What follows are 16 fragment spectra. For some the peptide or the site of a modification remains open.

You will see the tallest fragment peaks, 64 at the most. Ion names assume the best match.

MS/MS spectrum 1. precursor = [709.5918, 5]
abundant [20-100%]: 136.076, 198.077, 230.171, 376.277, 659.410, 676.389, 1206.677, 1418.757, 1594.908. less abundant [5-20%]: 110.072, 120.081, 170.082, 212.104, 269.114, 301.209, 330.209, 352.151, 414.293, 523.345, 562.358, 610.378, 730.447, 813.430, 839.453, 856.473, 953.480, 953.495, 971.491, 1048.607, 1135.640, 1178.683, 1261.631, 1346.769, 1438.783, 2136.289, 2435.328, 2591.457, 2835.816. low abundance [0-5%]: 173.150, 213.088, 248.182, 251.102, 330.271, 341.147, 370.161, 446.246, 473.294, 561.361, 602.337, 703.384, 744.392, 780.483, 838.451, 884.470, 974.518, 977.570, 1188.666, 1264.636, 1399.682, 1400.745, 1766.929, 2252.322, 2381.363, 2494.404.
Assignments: immonium F at 120.081, immonium Y at 136.076, whole tag at 230.171, b1 at 301.209, internal-PNE at 341.147, y1 at 376.277, b2 at 414.293, y2 at 523.345, b3 at 561.361, internal-EDK(+229.16) at 602.337, y3 at 610.378, b4 at 676.389, internal-PC(+57.02)K(+229.16)E at 744.392, y5 at 780.483, internal-PNEDK(+229.16) at 813.430, b5 at 839.453, internal-PNEDK(+229.16)A at 884.470, b6 at 953.495, y10 at 1594.908, y13 at 2136.289, y16 at 2494.404, y17 at 2591.457
Shortlist:
1) (+229.16)-ALFDYNPNEDK(+229.16)AIPC(+57.02)K(+229.16)EAGLSFK(+229.16): confident
Molecular formula: C150[13C]16H259N33[15N]4O45S
Matched intensity: 46%
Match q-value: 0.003
Measured neutral mass: 3542.923 Da

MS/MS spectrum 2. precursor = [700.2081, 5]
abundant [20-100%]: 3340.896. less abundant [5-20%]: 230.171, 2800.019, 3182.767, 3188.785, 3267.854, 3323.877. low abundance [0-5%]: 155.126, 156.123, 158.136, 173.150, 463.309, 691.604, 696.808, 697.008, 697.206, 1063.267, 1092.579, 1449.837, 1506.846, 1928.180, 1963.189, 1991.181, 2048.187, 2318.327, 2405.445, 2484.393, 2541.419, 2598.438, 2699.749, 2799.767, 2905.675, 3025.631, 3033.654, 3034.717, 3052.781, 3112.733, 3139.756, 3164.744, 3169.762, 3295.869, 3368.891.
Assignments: whole tag at 230.171, y2 at 463.309, precursor-17^5+ at 696.808, precursor-17^5+ isotope at 697.008, precursor-17^5+ 2nd isotope at 697.206, b5 at 1092.579, b6 at 1449.837, y9 at 1506.846, a9 at 1963.189, b9 at 1991.181, y12 at 2048.187, b12 at 2318.327, y13 at 2405.445, b15 at 2905.675, b16 at 3034.717
Shortlist:
1) (+229.16)-SEC(+57.02)K(+229.16)EK(+229.16)PSK(+229.16)PTEK(+229.16)TEESK(+229.16): probable
Molecular formula: C135[13C]24H268N30[15N]6O47S
Matched intensity: 15%
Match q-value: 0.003
Measured neutral mass: 3496.004 Da

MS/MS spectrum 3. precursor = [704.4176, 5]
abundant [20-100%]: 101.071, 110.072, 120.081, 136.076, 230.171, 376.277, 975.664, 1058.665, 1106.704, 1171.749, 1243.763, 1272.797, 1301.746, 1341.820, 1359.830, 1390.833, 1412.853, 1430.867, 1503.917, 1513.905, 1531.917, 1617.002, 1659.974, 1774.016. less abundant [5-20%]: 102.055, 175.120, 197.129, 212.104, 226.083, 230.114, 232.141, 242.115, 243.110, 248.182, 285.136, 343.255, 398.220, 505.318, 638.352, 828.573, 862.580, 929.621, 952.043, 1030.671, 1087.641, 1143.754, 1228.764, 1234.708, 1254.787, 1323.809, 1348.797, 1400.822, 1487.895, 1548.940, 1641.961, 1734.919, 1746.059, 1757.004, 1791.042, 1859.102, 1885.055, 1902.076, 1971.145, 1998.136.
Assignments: immonium Q at 101.071, immonium E at 102.055, immonium H at 110.072, immonium F at 120.081, internal-QT-18 at 212.104, internal-QT at 230.114, whole tag at 230.171, internal-QN at 243.110, internal-FH at 285.136, b1 at 343.255, y1 at 376.277, internal-LFH at 398.220, y2 at 505.318, b3 at 828.573, y3 at 862.580, b4 at 929.621, y4 at 975.664, a5 at 1030.671, b5 at 1058.665, y5 at 1106.704, a6 at 1143.754, b6 at 1171.749, y6 at 1243.763, b7-18 at 1254.787, b7 at 1272.797, b8-18 at 1341.820, b8 at 1359.830, y7 at 1390.833, b9-18 at 1412.853, b9 at 1430.867, y8 at 1503.917, b10-18 at 1513.905, b10 at 1531.917, y9 at 1617.002, b11-18 at 1641.961, b11 at 1659.974, b12-17 at 1757.004, b12 at 1774.016, y11 at 1859.102, b13-17 at 1885.055, b13 at 1902.076, b14-17 at 1998.136
Shortlist:
1) (+229.16)-LK(+229.16)QTEITSATQNQLLFHMLK(+229.16)EK(+229.16): confident
Molecular formula: C147[13C]16H273N35[15N]4O43S
Matched intensity: 86%
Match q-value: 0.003
Measured neutral mass: 3517.052 Da

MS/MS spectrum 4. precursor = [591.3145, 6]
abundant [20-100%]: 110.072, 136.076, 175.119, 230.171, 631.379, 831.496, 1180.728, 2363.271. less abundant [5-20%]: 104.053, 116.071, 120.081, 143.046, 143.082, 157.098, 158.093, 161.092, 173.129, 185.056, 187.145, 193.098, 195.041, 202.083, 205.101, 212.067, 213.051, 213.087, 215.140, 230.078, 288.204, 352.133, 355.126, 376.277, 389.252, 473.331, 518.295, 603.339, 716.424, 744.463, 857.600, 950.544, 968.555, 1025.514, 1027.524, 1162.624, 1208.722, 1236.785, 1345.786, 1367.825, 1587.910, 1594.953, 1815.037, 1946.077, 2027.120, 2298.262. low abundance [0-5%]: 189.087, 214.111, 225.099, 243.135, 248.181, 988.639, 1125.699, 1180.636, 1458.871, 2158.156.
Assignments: no assignments
Shortlist: no peptide assigned
Measured neutral mass: 3541.843 Da

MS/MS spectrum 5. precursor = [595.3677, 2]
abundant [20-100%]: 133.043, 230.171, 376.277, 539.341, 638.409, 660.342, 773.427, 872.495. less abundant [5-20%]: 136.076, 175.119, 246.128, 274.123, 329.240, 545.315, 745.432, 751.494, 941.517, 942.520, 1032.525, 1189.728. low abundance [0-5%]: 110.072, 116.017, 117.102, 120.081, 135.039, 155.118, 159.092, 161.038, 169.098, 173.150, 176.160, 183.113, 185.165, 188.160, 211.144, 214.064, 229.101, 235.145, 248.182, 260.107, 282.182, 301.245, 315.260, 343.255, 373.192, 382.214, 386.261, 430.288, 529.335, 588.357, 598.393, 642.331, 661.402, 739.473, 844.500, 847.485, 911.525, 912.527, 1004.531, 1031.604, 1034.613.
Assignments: immonium Y at 136.076, immonium W at 159.092, y1 at 175.119, whole tag at 230.171, a1 at 315.260, b1 at 343.255, b2 at 529.335, a3 at 598.393, y5 at 661.402, b4 at 739.473, y6 at 847.485, precursor at 1189.728
Shortlist:
1) (+229.16)-IWPLYLR: possible
Measured neutral mass: 1188.721 Da

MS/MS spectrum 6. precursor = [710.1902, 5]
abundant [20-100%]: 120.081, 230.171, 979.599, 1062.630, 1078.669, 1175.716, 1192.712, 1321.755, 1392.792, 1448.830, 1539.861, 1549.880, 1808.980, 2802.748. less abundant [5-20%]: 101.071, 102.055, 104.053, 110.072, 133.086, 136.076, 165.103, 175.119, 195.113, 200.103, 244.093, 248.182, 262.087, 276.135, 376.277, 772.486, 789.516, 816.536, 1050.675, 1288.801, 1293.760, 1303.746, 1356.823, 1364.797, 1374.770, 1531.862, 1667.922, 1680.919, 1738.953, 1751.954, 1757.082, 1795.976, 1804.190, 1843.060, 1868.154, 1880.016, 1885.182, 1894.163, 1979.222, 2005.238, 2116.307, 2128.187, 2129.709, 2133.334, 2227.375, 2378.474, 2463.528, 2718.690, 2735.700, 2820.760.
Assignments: immonium Q at 101.071, immonium E at 102.055, immonium M at 104.053, immonium F at 120.081, immonium Y at 136.076, y1 at 175.119, internal-QA at 200.103, whole tag at 230.171, internal-NE at 244.093, internal-TC(+57.02) at 262.087, internal-FQ at 276.135, y5-17 at 772.486, y5 at 789.516, b3 at 816.536, b4 at 979.599, a5 at 1050.675, y7 at 1062.630, b5 at 1078.669, y8 at 1175.716, b6 at 1192.712, y9 at 1288.801, a7 at 1293.760, b7-18 at 1303.746, b7 at 1321.755, a8 at 1364.797, b8-18 at 1374.770, b8 at 1392.792, y10 at 1448.830, y11-18 at 1531.862, b9 at 1539.861, y11 at 1549.880, b10 at 1667.922, y12 at 1680.919, b11 at 1738.953, y13 at 1751.954, b12 at 1795.976, y14 at 1808.980, y15 at 1880.016
Shortlist:
1) (+229.16)-TK(+229.16)QYVNEAFQAGAMTC(+57.02)LIC(+57.02)IASVK(+229.16)R: confident
Molecular formula: C147[13C]12H263N38[15N]3O43S3
Matched intensity: 76%
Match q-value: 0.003
Measured neutral mass: 3545.915 Da

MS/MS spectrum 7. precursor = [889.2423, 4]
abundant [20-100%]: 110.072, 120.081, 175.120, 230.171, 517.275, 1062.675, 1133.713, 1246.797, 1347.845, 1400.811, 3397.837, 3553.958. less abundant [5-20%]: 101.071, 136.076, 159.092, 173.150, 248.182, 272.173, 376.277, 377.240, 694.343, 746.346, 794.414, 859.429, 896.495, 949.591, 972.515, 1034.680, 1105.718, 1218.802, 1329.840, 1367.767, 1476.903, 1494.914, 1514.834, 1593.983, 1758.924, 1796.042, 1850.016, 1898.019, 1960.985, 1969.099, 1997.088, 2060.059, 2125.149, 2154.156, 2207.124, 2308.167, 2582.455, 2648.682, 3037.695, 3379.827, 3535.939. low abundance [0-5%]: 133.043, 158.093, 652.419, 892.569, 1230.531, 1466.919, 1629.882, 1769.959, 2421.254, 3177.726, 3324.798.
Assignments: immonium Q at 101.071, immonium F at 120.081, y1-17 at 158.093, y1 at 175.120, whole tag at 230.171, b1 at 377.240, y4 at 517.275, y6 at 746.346, y7 at 859.429, b4 at 892.569, b5 at 949.591, y8 at 972.515, a6 at 1034.680, b6 at 1062.675, a7 at 1105.718, b7 at 1133.713, a8 at 1218.802, b8 at 1246.797, b9-18 at 1329.840, b9 at 1347.845, y10 at 1400.811, a10 at 1466.919, b10-18 at 1476.903, b10 at 1494.914, b11 at 1593.983, y12 at 1629.882, y13 at 1758.924, b13 at 1796.042, y15 at 1960.985, y16 at 2060.059, b16 at 2154.156, y17 at 2207.124, y18 at 2308.167, y19 at 2421.254, b18 at 2582.455, b22 at 3037.695, y25 at 3177.726, b25 at 3379.827, precursor at 3553.958
Shortlist:
1) (+229.16)-FGTK(+229.16)GLAITFVSDENDAK(+229.16)ILNDVQDR: confident
Molecular formula: C149[13C]12H260N37[15N]3O49
Matched intensity: 73%
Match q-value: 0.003
Measured neutral mass: 3552.940 Da

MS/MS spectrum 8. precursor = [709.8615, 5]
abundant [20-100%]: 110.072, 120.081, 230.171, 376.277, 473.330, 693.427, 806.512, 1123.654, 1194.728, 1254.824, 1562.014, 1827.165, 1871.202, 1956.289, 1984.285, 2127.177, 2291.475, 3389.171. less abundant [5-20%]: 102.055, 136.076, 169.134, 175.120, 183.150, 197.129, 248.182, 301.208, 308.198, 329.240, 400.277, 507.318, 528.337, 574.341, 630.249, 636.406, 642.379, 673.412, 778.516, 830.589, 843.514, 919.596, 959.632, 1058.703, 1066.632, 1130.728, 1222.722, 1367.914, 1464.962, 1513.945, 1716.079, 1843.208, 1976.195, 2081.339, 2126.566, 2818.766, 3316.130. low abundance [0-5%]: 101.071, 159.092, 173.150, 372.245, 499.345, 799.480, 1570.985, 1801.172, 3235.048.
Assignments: immonium Q at 101.071, immonium E at 102.055, internal-PV-28 at 169.134, internal-PV at 197.129, whole tag at 230.171, b1 at 301.208, internal-LPP at 308.198, b2 at 372.245, y1 at 376.277, y2 at 473.330, b4 at 574.341, b5 at 673.412, y3 at 830.589, y4 at 959.632, y5 at 1058.703, y7 at 1254.824, y8 at 1367.914, y9 at 1464.962, b10 at 1513.945, y10 at 1562.014, a11 at 1843.208, b11 at 1871.202, a12 at 1956.289, b12 at 1984.285, b13 at 2081.339, b15 at 2291.475
Shortlist:
1) (+229.16)-AATTVLQELK(+229.16)K(+229.16)LPPLPVVEK(+229.16)PK(+229.16): confident
Molecular formula: C152[13C]20H295N32[15N]5O40
Matched intensity: 56%
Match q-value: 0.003
Measured neutral mass: 3544.271 Da

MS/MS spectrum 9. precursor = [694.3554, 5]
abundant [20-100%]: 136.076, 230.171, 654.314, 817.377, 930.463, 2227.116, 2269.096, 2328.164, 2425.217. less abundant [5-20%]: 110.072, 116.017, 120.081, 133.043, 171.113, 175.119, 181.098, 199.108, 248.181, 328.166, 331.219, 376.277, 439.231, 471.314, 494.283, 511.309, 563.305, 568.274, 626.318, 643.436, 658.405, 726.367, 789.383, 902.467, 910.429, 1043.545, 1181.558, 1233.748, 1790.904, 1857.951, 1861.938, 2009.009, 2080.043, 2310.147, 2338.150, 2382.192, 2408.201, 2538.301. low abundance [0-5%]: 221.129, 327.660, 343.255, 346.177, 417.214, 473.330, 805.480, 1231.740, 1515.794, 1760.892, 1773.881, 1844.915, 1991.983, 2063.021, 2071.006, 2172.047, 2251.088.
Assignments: immonium H at 110.072, immonium F at 120.081, immonium C(cam) at 133.043, immonium Y at 136.076, internal-PT-28 at 171.113, y1 at 175.119, internal-PT-18 at 181.098, internal-PT at 199.108, whole tag at 230.171, internal-PTF-18 at 328.166, b1 at 331.219, internal-PTF at 346.177, internal-PTFA at 417.214, y3 at 439.231, b2 at 494.283, y4 at 568.274, a3 at 626.318, b3 at 654.314, a4 at 789.383, b4 at 817.377, a5 at 902.467, y7 at 910.429, b5 at 930.463, b6 at 1043.545, y9 at 1181.558, y12-17 at 1773.881, y12 at 1790.904, y13-17 at 1844.915, y13 at 1861.938, y14-17 at 1991.983, y14 at 2009.009, y15-17 at 2063.021, y15 at 2080.043, y16 at 2227.116, y17-18 at 2310.147, y17 at 2328.164, y18-17 at 2408.201, y18 at 2425.217, y19 at 2538.301
Shortlist:
1) (+229.16)-TYC(+57.02)YLLPTFAFAHK(+229.16)DRDVQDETYR: confident
Molecular formula: C152[13C]8H237N37[15N]2O45S
Matched intensity: 81%
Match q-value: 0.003
Measured neutral mass: 3466.741 Da

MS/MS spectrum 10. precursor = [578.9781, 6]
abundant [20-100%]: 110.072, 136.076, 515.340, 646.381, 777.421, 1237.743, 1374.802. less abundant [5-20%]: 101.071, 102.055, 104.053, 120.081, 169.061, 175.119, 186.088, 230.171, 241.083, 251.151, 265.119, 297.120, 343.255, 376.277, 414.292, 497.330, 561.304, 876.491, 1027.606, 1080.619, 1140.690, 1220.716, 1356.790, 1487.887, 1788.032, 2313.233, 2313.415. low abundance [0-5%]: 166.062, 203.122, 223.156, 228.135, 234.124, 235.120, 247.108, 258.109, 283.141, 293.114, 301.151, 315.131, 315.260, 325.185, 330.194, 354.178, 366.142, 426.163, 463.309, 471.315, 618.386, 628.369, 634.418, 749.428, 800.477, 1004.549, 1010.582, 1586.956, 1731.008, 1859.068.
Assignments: immonium Q at 101.071, immonium E at 102.055, immonium M at 104.053, immonium H at 110.072, immonium Y at 136.076, y1 at 175.119, internal-QG at 186.088, internal-IH-28 at 223.156, internal-VQ at 228.135, whole tag at 230.171, internal-HP at 235.120, internal-IH at 251.151, internal-QE at 258.109, internal-EY-28 at 265.119, internal-EY at 293.114, internal-GQE-18 at 297.120, internal-GGSV at 301.151, internal-GQE at 315.131, a1 at 315.260, internal-PLN at 325.185, b1 at 343.255, b2 at 414.292, b3-18 at 497.330, b3 at 515.340, a4 at 618.386, b4-18 at 628.369, b4 at 646.381, a5 at 749.428, b5 at 777.421, y4 at 800.477, b6 at 876.491, b7 at 1004.549, y6-17 at 1010.582, y6 at 1027.606, y7 at 1140.690, y8-17 at 1220.716, y8 at 1237.743, y9 at 1374.802, y10 at 1487.887, y11 at 1586.956, y13 at 1731.008, y14 at 1788.032, y15 at 1859.068
Shortlist:
1) (+229.16)-LATMMVQGQEYEAGGSVIHPLNLHMK(+229.16)R: confident
Molecular formula: C146[13C]8H252N40[15N]2O42S3
Matched intensity: 82%
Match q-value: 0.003
Measured neutral mass: 3467.825 Da

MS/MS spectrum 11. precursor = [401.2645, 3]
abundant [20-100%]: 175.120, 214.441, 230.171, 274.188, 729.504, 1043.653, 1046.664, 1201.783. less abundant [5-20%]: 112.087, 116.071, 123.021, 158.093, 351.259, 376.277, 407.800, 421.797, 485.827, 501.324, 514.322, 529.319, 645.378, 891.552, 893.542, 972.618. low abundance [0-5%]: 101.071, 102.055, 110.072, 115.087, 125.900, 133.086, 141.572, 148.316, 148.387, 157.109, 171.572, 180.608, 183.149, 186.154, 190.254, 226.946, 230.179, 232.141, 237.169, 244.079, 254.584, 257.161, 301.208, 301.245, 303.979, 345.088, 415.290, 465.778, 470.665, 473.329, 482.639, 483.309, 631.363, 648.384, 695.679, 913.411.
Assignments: immonium Q at 101.071, immonium R-17 at 112.087, y1-18 at 157.109, y1-17 at 158.093, y1 at 175.120, whole tag at 230.171, y2 at 232.141, b1 at 301.208, b4^2+ at 421.797, b5^2+ at 485.827, b3 at 729.504, precursor at 1201.783
Shortlist:
1) (+229.16)-AAK(+229.16)LQGR: likely
Measured neutral mass: 1200.772 Da

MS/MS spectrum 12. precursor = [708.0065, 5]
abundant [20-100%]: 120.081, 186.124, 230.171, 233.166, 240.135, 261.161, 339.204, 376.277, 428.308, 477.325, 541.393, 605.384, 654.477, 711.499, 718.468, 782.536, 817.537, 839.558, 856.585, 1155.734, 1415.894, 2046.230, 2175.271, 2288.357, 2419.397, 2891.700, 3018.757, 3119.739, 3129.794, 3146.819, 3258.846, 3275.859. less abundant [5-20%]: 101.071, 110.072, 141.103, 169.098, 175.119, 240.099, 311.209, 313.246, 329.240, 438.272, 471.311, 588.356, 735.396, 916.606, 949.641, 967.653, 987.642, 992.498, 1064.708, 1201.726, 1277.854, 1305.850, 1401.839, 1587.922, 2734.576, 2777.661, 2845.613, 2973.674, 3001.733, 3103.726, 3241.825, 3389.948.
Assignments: no assignments
Shortlist: unassigned
Measured neutral mass: 3534.996 Da

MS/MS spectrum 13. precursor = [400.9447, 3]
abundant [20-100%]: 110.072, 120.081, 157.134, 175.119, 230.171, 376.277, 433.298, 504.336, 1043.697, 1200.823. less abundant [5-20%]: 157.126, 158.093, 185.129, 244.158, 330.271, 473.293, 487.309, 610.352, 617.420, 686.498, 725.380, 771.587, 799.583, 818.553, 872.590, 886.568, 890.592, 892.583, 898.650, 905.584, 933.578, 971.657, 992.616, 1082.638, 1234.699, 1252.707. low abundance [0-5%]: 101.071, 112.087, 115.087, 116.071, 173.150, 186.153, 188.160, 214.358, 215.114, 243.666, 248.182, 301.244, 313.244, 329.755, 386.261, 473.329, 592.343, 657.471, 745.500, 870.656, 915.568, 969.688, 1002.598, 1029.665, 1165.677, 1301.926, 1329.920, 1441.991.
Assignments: immonium R-17 at 112.087, y1-17 at 158.093, y1 at 175.119, y2-17 at 215.114, whole tag at 230.171, a1 at 301.244, b2 at 686.498, a3 at 771.587, b3 at 799.583, a4 at 870.656, y6 at 872.590, b4 at 898.650, b5 at 969.688, precursor at 1200.823
Shortlist:
1) (+229.16)-VK(+229.16)IVAGR: probable
Molecular formula: C49[13C]8H103N13[15N]2O12
Matched intensity: 34%
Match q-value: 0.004
Measured neutral mass: 1199.812 Da

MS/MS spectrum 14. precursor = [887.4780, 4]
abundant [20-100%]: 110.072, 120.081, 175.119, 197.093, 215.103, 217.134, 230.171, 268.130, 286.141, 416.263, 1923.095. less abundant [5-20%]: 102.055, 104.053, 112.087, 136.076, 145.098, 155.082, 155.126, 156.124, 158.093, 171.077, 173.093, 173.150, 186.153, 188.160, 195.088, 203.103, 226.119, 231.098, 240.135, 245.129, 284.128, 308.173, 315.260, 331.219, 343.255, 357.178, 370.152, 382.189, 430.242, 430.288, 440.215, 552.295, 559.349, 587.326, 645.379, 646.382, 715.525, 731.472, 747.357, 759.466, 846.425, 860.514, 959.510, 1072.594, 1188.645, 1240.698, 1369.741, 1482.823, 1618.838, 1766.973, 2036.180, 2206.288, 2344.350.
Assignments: immonium E at 102.055, immonium H at 110.072, immonium R-17 at 112.087, immonium F at 120.081, y1-17 at 158.093, y1 at 175.119, b2-18 at 197.093, b2 at 215.103, whole tag at 230.171, b3-18 at 268.130, b3 at 286.141, internal-HGL at 308.173, b4 at 357.178, internal-PFH at 382.189, b5-18 at 440.215, internal-PFHGL at 552.295, internal-K(+229.16)ETG at 645.379, b14-18^2+ at 747.357, y13 at 1923.095, y14 at 2036.180, y16 at 2206.288
Shortlist:
1) (+42.01)-ATAATEEPFPFHGLLPK(+229.16)K(+229.16)ETGAASFLC(+57.02)R: probable
Molecular formula: C156[13C]8H254N38[15N]2O45S
Matched intensity: 52%
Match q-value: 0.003
Measured neutral mass: 3545.883 Da

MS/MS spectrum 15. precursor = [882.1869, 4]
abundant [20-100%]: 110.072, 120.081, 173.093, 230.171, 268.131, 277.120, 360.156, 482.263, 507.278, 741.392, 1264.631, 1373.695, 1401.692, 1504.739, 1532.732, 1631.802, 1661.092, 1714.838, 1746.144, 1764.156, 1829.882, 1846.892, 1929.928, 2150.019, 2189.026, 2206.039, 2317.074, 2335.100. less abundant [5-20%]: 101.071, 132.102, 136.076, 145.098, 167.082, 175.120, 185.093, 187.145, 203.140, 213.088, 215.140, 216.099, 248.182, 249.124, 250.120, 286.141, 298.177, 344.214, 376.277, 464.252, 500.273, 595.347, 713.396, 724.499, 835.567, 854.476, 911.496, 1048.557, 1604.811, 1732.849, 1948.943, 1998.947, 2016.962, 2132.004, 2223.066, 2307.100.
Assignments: immonium Q at 101.071, immonium H at 110.072, immonium F at 120.081, y1 at 132.102, immonium Y at 136.076, internal-TA-28 at 145.098, internal-PS-18 at 167.082, internal-TA at 173.093, internal-PS at 185.093, internal-TL-28 at 187.145, y2 at 203.140, internal-TL at 215.140, internal-TN at 216.099, whole tag at 230.171, internal-FE-28 at 249.124, internal-PST-18 at 268.131, internal-FE at 277.120, internal-PST at 286.141, b1 at 344.214, internal-PSTLT at 500.273, b2 at 507.278, a4 at 713.396, b4 at 741.392, b5 at 854.476, b6 at 911.496, b7 at 1048.557, b9 at 1264.631, a10 at 1373.695, b10 at 1401.692, a11 at 1504.739, b11 at 1532.732, b12 at 1631.802, b13-18 at 1714.838, b13 at 1732.849, b14 at 1846.892, b15-18 at 1929.928, b16-18 at 2016.962, b17-17 at 2132.004, b18-17 at 2189.026, b18 at 2206.039, b19-17 at 2317.074
Shortlist:
1) (+229.16)-NYPHIGHTDHMVTNTSNGQPSTLTIFETAL: confident
Molecular formula: C151[13C]4H238N41[15N]O50S
Matched intensity: 69%
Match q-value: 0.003
Measured neutral mass: 3524.718 Da

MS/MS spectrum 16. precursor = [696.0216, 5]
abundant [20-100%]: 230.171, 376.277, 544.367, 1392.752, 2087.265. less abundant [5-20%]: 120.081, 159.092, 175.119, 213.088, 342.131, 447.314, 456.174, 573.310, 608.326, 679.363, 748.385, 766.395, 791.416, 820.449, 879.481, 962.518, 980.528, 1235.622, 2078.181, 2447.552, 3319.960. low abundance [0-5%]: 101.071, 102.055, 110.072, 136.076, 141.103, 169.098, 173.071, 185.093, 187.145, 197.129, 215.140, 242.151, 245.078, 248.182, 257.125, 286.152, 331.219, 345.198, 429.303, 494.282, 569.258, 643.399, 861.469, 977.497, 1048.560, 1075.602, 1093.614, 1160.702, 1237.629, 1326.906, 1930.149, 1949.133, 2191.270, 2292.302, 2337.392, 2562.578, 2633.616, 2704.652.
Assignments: no assignments
Shortlist: no confident match
Measured neutral mass: 3475.072 Da

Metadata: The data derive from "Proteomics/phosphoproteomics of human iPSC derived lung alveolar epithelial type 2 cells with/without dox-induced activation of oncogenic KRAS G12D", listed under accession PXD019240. The origin of the sample is Homo sapiens. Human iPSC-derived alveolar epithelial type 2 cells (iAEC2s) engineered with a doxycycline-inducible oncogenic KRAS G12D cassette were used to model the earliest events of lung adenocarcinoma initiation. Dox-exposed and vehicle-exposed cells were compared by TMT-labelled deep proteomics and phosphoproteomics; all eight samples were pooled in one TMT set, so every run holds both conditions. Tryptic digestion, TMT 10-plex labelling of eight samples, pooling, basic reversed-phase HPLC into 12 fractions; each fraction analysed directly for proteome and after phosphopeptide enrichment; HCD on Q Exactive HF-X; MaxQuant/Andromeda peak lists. Enzyme: trypsin. Data acquired on Q Exactive HF-X. Where isotope peaks gave a fragment's charge, it was converted to its singly charged m/z.